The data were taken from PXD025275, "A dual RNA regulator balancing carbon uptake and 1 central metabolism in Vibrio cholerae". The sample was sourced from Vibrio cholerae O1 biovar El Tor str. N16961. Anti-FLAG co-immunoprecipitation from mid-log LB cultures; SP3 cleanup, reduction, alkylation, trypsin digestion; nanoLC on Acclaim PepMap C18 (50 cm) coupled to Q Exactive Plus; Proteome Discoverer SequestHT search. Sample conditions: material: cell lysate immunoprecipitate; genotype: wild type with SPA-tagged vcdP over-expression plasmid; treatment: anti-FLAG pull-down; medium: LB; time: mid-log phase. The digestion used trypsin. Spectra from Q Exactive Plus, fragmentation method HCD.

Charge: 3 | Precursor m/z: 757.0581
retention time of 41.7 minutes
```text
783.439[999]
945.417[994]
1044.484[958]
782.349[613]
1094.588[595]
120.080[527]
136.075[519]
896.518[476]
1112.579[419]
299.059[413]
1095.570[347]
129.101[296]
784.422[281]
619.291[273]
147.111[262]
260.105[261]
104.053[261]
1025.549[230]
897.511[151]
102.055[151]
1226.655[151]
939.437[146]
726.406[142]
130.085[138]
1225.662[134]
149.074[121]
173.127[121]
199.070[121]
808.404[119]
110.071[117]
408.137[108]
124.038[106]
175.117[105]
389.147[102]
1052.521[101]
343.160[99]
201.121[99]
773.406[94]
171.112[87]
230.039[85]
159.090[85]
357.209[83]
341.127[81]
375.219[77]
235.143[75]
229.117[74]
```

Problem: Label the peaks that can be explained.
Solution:
| m/z | ion |
|---|---|
| 102.055 | imm(E) |
| 129.101 | y1-H2O |
| 130.085 | y1-NH3 |
| 136.075 | imm(Y) |
| 147.111 | y1 |
| 171.112 | int(GI) |
| 173.127 | int(SI-CO) |
| 201.121 | int(SI) |
| 229.117 | int(DI) |
| 357.209 | y3-H2O |
| 375.219 | y3 |
| 408.137 | int(YED) |
| 619.291 | y5 |
| 726.406 | b6 |
| 782.349 | y6 |
| 783.439 | b7 |
| 896.518 | b8 |
| 939.437 | b16-NH3++ |
| 945.417 | y7 |
| 1025.549 | b9 |
| 1044.484 | y8 |
| 1094.588 | b10-H2O |
| 1095.570 | b10-NH3 |
| 1112.579 | b10 |
| 1225.662 | b11 |
| 1226.655 | b11 isotope |

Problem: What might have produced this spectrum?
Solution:
1. IRVDIEGIESIVYYEDEVK (99%)

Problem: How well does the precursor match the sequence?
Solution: m/z (calc) = 757.0581; error = 0.0 ppm.

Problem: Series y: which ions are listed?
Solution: y1, y3, y5, y6, y7 and y8.

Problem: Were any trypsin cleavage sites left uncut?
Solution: Yes: after R2 (1 in all).

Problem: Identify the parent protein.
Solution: Spermidine/putrescine import ATP-binding protein PotA (potA, Q9KS33), residues 267 to 285.